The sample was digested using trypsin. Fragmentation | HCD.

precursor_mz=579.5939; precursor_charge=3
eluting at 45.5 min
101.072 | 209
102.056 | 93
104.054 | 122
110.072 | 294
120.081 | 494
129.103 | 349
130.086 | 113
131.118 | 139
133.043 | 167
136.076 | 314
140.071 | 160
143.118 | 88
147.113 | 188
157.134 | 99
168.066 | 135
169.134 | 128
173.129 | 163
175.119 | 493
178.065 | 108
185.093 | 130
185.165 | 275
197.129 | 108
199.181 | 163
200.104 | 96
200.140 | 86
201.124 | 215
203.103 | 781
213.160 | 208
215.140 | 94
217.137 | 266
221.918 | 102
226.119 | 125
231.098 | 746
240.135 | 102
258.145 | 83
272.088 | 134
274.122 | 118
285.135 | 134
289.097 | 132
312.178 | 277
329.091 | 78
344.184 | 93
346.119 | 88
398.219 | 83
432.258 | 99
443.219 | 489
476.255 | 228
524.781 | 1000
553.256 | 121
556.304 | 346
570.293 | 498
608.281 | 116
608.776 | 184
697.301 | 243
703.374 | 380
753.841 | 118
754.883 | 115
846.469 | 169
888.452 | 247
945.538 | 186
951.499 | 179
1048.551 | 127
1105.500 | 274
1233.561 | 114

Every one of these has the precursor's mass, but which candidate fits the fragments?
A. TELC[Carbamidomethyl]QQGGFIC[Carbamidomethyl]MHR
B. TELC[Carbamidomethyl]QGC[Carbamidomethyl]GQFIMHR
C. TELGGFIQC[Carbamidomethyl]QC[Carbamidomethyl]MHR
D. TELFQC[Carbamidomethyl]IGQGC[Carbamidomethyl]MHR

B, i.e. TELC[Carbamidomethyl]QGC[Carbamidomethyl]GQFIMHR. b and y ions with a match: 10 for A, 13 for B, 7 for C and 7 for D.

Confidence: 99%
Annotation: immonium Q at 101.07 | immonium E at 102.06 | immonium M at 104.05 | immonium H at 110.07 | immonium F at 120.08 | immonium C(cam) at 133.04 | y1+ at 175.12 | a2+ at 203.10 | b2+ at 231.10 | internal LC[Carbamidomethyl] at 274.12 | internal C[Carbamidomethyl]Q at 289.10 | y2+ at 312.18 | b3+ at 344.18 | internal C[Carbamidomethyl]QG at 346.12 | y3+ at 443.22 | y9++ at 553.26 | y4+ at 556.30 | y10-NH3++ at 608.78 | y11++ at 697.30 | y5+ at 703.37 | y12++ at 753.84 | y7+ at 888.45 | y9+ at 1105.50 | y10+ at 1233.56